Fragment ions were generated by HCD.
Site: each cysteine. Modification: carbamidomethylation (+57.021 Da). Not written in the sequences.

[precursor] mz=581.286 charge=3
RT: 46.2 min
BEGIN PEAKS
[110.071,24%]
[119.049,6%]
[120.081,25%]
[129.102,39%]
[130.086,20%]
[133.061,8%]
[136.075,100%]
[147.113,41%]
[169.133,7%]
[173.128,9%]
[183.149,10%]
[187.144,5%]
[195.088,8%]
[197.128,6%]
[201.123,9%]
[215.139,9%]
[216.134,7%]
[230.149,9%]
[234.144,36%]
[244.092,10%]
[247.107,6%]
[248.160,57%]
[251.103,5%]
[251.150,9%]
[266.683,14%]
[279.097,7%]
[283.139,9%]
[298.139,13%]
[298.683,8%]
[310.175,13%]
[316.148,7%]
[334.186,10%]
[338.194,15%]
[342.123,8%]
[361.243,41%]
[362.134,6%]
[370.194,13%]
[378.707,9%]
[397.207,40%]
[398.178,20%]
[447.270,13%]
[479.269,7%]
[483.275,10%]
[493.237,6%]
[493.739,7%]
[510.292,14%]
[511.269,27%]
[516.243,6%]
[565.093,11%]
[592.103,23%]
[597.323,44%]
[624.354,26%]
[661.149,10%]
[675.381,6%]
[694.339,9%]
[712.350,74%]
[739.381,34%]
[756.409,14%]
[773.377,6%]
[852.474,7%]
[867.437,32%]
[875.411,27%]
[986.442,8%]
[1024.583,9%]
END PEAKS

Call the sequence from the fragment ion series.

The precursor m/z of 581.286 at charge 3+ translates to a neutral mass of 1740.836 Da.

y-ion series, C-terminus onward, starting at 19.018 (water plus a proton):
y1 147.113: +128.095 = K
y2 234.144: +87.031 = S
y3 397.207: +163.063 = Y
y4 510.292: +113.085 = L/I
y5 597.323: +87.031 = S
y6 712.350: +115.027 = D
y7 875.411: +163.061 = Y
Last y -> MH+ (whole peptide): 866.43 = an unread stretch

In the b series, reading runs from the N-terminus and begins at a proton (1.007):
b(n) 511.269: +510.262 = an unread stretch
b(n) 624.354: +113.085 = L/I
b(n) 739.381: +115.027 = D
b(n) 867.437: +128.056 = Q

That gives [gap 510.262]LDQYDSLYSK; these steps do not settle the rest. L = Leu or Ile.

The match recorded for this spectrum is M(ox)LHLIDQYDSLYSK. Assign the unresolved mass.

Gap 510.262 -> M(ox)LHL (510.262)
Its calculated mass is 1740.839 Da, and the precursor gives 1740.836.

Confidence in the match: 0.99
Labelled peaks: imm. H = 110.071, y1-H2O = 129.102, y1-NH3 = 130.086, imm. Y = 136.075, y1 = 147.113, int. SL-CO = 173.128, b2-CH4SO = 197.128, int. SL = 201.123, y2-H2O = 216.134, y2 = 234.144, int. DQ = 244.092, int. YS = 251.103, int. LH = 251.150, int. YD = 279.097, int. DSL-H2O = 298.139, int. DSL = 316.148, b3-CH4SO = 334.186, b6++ = 370.194, y3 = 397.207, b4-CH4SO = 447.270, a4 = 483.275, y8-H2O++ = 493.237, y8-H2O++ iso1 = 493.739, y4 = 510.292, b4 = 511.269, y5 = 597.323, b5 = 624.354, b6-CH4SO = 675.381, y6-H2O = 694.339, y6 = 712.350, b6 = 739.381, b7 = 867.437, y7 = 875.411, y8-NH3 = 986.442